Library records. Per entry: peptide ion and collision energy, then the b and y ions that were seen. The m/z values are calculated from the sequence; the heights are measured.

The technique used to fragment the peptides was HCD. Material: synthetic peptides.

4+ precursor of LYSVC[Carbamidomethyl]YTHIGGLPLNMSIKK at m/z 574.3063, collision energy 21
147.113(1) <y1>
159.113(4) <y4^3>
277.155(22) <b2>
360.707(1) <y6^2>
364.187(3) <b3>
465.776(7) <y8^2>
469.943(1) <y13^3>
475.324(1) <y4>
557.980(1) <y15^3>
569.273(1) <b9^2>
579.339(2) <y11^2>
606.364(1) <y5>
611.323(14) <y16^3>
626.295(1) <b11^2>
635.881(1) <y12^2>
644.346(7) <y17^3>
673.357(100) <y18^3>
682.837(2) <b12^2>
704.411(1) <y13^2>
720.407(4) <y6>
727.711(18) <y19^3>
731.363(1) <b13^2>
754.935(2) <y14^2>
836.466(3) <y15^2>
916.482(8) <y16^2>
930.544(3) <y8>
966.016(1) <y17^2>

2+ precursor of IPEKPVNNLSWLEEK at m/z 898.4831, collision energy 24
147.113(5) <y1>
211.144(11) <b2>
276.155(17) <y2>
340.187(20) <b3>
405.198(11) <y3>
468.282(69) <b4>
518.282(10) <y4>
565.334(1) <b5>
664.403(6) <b6>
664.846(5) <y11^2>
696.388(2) <b12^2>
704.361(6) <y5>
728.893(33) <y12^2>
760.909(6) <b13^2>
778.446(3) <b7>
791.393(9) <y6>
793.415(14) <y13^2>
825.430(12) <b14^2>
841.941(100) <y14^2>
892.489(3) <b8>
904.477(2) <y7>
1005.573(8) <b9>
1018.520(5) <y8>
1092.605(5) <b10>
1132.563(7) <y9>
1231.632(3) <y10>
1278.684(7) <b11>
1328.684(88) <y11>
1391.768(6) <b12>
1456.779(2) <y12>
1520.811(7) <b13>
1585.822(4) <y13>
1649.853(1) <b14>

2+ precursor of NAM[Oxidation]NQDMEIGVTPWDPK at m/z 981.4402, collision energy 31
147.113(7) <y1>
186.087(8) <b2>
244.166(100) <y2>
333.123(23) <b3>
359.193(12) <y3>
447.166(9) <b4>
545.272(3) <y4>
575.224(9) <b5>
642.325(82) <y5>
690.251(7) <b6>
743.372(38) <y6>
842.441(3) <y7>
899.462(49) <y8>
1012.546(18) <y9>
1141.589(10) <y10>
1272.629(4) <y11>
1387.656(8) <y12>

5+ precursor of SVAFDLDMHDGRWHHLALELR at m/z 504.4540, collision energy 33
175.119(13) <y1>
187.108(36) <b2>
258.145(5) <b3>
288.203(37) <y2>
417.246(5) <y3>
426.259(18) <y7^2>
444.255(4) <y10^3>
463.262(6) <y11^3>
530.330(13) <y4>
547.290(26) <y13^3>
590.970(32) <y14^3>
601.367(40) <y5>
629.313(34) <y15^3>
667.008(30) <y16^3>
694.389(22) <y11^2>
705.350(100) <y17^3>
714.451(25) <y6>
751.902(29) <y12^2>
754.373(14) <y18^3>
820.432(25) <y13^2>
851.510(13) <y7>
885.952(10) <y14^2>
943.466(13) <y15^2>

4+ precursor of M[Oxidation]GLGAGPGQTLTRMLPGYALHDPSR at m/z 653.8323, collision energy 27
175.119(2) <y1>
205.064(29) <b2>
306.148(11) <y5^2>
318.148(54) <b3>
359.204(29) <y3>
362.690(5) <y6^2>
375.170(8) <b4>
446.207(11) <b5>
474.231(9) <y4>
556.778(26) <y10^2>
611.290(17) <y5>
704.034(40) <y19^3>
723.041(73) <y20^3>
724.374(10) <y6>
746.720(21) <y21^3>
765.727(100) <y22^3>
795.411(9) <y7>
803.422(14) <y23^3>
822.429(8) <y24^3>
914.480(8) <y16^2>
1007.020(5) <y18^2>
1055.547(6) <y19^2>
1112.548(15) <y10>

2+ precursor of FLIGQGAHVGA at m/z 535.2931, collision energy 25
261.160(80) <b2>
374.244(7) <b3>
383.204(3) <y4>
405.217(31) <y9^2>
412.724(2) <b8^2>
431.265(2) <b4>
461.759(7) <y10^2>
462.259(3) <b9^2>
490.769(13) <b10^2>
511.262(14) <y6>
559.324(2) <b5>
639.321(8) <y7>
696.342(78) <y8>
809.426(100) <y9>
922.510(4) <y10>
923.510(4) <b9>

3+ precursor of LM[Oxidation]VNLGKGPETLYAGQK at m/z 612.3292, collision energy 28
147.113(5) <y1>
261.127(37) <b2>
275.171(1) <y2>
332.193(5) <y3>
360.195(7) <b3>
403.230(7) <y4>
474.238(4) <b4>
503.764(3) <y9^2>
528.281(1) <b10^2>
532.275(2) <y10^2>
566.293(12) <y5>
578.805(1) <b11^2>
587.322(4) <b5>
596.322(5) <y11^2>
624.833(23) <y12^2>
635.347(1) <b12^2>
679.377(5) <y6>
681.375(16) <y13^2>
738.396(40) <y14^2>
780.425(8) <y7>
787.930(100) <y15^2>
829.460(5) <b8>
861.448(16) <y16^2>
909.468(2) <y8>
1006.520(6) <y9>
1063.542(19) <y10>
1191.637(1) <y11>
1248.658(3) <y12>

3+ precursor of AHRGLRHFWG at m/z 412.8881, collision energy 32
209.103(14) <b2>
262.119(18) <y2>
346.209(49) <b6^2>
365.204(4) <b3>
414.739(100) <b7^2>
488.273(63) <b8^2>
514.780(6) <y8^2>
535.310(6) <b5>
581.312(6) <b9^2>
583.310(20) <y9^2>
691.411(25) <b6>

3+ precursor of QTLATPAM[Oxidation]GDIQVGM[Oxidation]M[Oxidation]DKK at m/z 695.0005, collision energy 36
147.113(36) <y1>
230.114(51) <b2>
275.208(82) <y2>
343.198(8) <b3>
390.235(11) <y3>
537.270(31) <y4>
684.305(10) <y5>
741.327(100) <y6>
784.859(38) <y14^2>
830.408(25) <b8>
835.383(9) <y15^2>
840.395(67) <y7>
887.429(50) <b9>
968.454(31) <y8>
1081.538(13) <y9>
1253.586(27) <y11>

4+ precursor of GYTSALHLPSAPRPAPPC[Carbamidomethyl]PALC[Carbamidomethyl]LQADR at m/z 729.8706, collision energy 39
175.119(51) <y1>
221.092(12) <b2>
245.124(1) <y4^2>
290.146(7) <y2>
322.140(7) <b3>
361.183(17) <y3>
381.682(2) <y6^2>
409.172(1) <b4>
480.209(8) <b5>
489.242(27) <y4>
507.272(1) <b15^3>
522.269(8) <y9^2>
593.293(7) <b6>
602.326(34) <y5>
676.359(3) <b13^2>
724.886(2) <b14^2>
730.352(31) <b7>
760.404(100) <b15^2>
762.356(64) <y6>
808.931(3) <b16^2>
843.436(32) <b8>
857.457(2) <b17^2>
875.440(50) <y7>
876.446(21) <b25^3>
937.473(10) <b18^2>
940.489(22) <b9>
946.477(19) <y8>
1021.517(2) <b20^2>
1027.521(2) <b10>
1037.520(4) <y19^2>
1043.530(49) <y9>
1203.561(2) <y10>
1254.652(3) <y23^2>
1519.802(1) <b15>

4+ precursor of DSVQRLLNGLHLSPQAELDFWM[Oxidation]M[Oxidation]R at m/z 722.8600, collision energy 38
175.119(25) <y1>
203.066(9) <b2>
322.154(15) <y2>
328.138(6) <y4^2>
401.672(15) <y5^2>
469.190(38) <y3>
492.267(7) <b9^2>
586.294(9) <b5>
617.339(84) <b11^2>
655.269(48) <y4>
673.881(36) <b12^2>
699.378(11) <b6>
717.397(100) <b13^2>
765.923(18) <b14^2>
802.337(27) <y5>
812.462(8) <b7>
829.952(70) <b15^2>
865.471(33) <b16^2>
917.364(30) <y6>
926.505(11) <b8>
929.992(26) <b17^2>
983.527(13) <b9>
1030.448(11) <y7>
1044.048(10) <b19^2>
1096.611(42) <b10>
1233.670(24) <b11>
1346.754(15) <b12>
1433.786(20) <b13>

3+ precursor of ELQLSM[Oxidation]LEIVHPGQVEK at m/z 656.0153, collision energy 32
147.113(17) <y1>
243.134(20) <b2>
276.155(9) <y2>
329.182(7) <y6^2>
371.193(19) <b3>
375.224(6) <y3>
397.711(9) <y7^2>
447.246(3) <y8^2>
484.277(2) <b4>
503.788(7) <y9^2>
560.304(11) <y5>
568.309(10) <y10^2>
571.309(1) <b5>
624.851(21) <y11^2>
657.357(100) <y6>
698.369(16) <y12^2>
718.344(1) <b6>
732.382(2) <b13^2>
741.885(39) <y13^2>
794.416(37) <y7>
796.411(4) <b14^2>
798.427(22) <y14^2>
831.428(2) <b7>
862.456(5) <y15^2>
893.484(27) <y8>
1006.568(21) <y9>
1135.611(17) <y10>
1248.695(12) <y11>
1482.762(2) <y13>

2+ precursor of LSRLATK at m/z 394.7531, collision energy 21
147.113(66) <y1>
201.123(27) <b2>
248.160(20) <y2>
319.198(5) <y3>
321.700(4) <b6^2>
338.211(8) <y6^2>
357.224(4) <b3>
432.282(3) <y4>
470.309(4) <b4>
541.346(47) <b5>
642.393(100) <b6>
675.415(32) <y6>

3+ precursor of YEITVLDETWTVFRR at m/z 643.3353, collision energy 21
293.113(44) <b2>
406.197(7) <b3>
507.245(2) <b4>
547.791(3) <y8^2>
605.304(4) <y9^2>
661.846(18) <y10^2>
711.380(14) <y11^2>
761.904(61) <y12^2>
818.446(100) <y13^2>
882.968(11) <y14^2>